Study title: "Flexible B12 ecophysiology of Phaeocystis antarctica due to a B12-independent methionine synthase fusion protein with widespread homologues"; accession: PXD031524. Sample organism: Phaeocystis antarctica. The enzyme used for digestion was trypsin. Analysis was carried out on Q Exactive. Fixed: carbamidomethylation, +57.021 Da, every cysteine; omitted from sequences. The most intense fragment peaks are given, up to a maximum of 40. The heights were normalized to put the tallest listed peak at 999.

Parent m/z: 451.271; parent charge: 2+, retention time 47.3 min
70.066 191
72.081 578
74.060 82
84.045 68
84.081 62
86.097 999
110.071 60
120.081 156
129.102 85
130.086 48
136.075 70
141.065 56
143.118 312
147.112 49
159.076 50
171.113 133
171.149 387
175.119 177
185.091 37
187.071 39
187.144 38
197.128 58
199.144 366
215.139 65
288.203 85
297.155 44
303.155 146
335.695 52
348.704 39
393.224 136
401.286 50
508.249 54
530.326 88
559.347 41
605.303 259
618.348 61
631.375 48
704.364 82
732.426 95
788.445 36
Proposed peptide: LGLSELAAK
How sure: 0.99
Modifications: none | Formula: C40H72N10O13 | Explained intensity: 34% | Bond coverage: 4 of 8 | Protein's organism: Phaeocystis antarctica | Order not fixed by the main ion series: S4-A8
Matched peaks: 84.05 = E-18 immonium, 84.08 = K-17 immonium, 86.10 = L/I immonium, 129.10 = y1-18, 130.09 = y1-17, 143.12 = a2, 147.11 = y1, 171.11 = b2, 618.35 = y6, 788.45 = y8